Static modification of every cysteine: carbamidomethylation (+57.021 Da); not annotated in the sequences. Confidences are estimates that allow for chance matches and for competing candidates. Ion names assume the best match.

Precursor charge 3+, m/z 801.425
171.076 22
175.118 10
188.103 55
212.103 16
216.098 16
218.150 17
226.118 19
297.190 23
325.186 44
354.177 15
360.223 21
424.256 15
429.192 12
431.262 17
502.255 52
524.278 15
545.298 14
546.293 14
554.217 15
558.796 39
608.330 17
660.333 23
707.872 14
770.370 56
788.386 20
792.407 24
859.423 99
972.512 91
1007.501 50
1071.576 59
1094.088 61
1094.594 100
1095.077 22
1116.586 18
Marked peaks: 188.10: a2, 212.10: internal PGG, 216.10: b2, 218.15: y2, 226.12: internal PQ, 325.19: internal PGGI, 354.18: b6-H2O++, 360.22: y4, 424.26: internal PGGIV, 431.26: y5, 546.29: y6, 660.33: y7, 770.37: y8-H2O, 788.39: y8, 859.42: y9, 972.51: y10, 1007.50: b9, 1071.58: y11, 1094.09: y22++, 1094.59: y22++ 13C
Interpretation: NTPQQRPGQPGGIVLAQNDAAAAK
Confidence: 0.90
PTMs: none; Molecular formula: C101H168N34O34; Bonds covered: 11 of 23; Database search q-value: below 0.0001; From protein: Uncharacterized protein (PANT1444_LOCUS11823, A0A7S0EQE2); Residues: 189-212; Taxon: Phaeocystis antarctica; Observed mass: 2401.253 Da; Stretches of unproven order: N1-T2, P3-Q9, P10-I13, A23-K24

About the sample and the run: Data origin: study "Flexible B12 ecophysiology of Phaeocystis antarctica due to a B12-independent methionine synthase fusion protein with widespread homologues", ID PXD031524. The sample was taken from Phaeocystis antarctica. Digest: trypsin. The spectra were recorded on Q Exactive.